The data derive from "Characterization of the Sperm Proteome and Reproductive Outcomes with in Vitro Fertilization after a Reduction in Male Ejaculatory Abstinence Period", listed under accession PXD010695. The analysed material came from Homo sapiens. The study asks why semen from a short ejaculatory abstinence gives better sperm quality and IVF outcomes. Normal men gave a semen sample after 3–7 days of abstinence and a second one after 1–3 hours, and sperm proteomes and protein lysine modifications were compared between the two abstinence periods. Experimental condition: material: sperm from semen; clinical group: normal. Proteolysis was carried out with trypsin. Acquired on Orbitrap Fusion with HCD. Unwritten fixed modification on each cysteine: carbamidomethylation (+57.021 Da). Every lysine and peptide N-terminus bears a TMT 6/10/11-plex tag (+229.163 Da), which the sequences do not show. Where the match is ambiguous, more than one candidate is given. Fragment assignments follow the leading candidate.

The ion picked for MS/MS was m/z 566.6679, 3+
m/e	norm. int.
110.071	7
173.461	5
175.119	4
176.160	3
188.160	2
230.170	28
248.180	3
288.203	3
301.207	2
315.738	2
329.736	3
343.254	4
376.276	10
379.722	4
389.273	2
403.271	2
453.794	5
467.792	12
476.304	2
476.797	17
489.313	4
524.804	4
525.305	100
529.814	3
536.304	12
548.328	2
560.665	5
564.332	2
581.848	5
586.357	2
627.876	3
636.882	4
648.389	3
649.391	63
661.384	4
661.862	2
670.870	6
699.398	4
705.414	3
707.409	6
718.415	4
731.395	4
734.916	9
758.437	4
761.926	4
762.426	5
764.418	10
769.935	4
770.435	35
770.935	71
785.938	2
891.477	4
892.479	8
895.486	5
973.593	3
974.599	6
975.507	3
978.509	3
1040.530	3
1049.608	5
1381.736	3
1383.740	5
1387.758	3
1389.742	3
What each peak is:
  230.170 intact tag
  301.207 b1+
  329.736 b2++
  376.276 y1+
  403.271 b3++
  467.792 b4++
  525.305 b5++
  536.304 y2+
  560.665 precursor-H2O+++
  581.848 b6++
  649.391 y3+
  661.862 b7++
  699.398 y7++
  764.418 y4+
  1040.530 y6+
  1049.608 b5+
Top hit: AKFEN(deam)LCK
Confidence in the match: 99%
Modifications: deamidation on N5 | Formula: C68[13C]12H131N14[15N]3O20S | Calculated mass: 1696.9791 Da | Intensity explained: 47% | Bonds covered: 7 of 7 | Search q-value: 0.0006 | Stretches of unproven order: none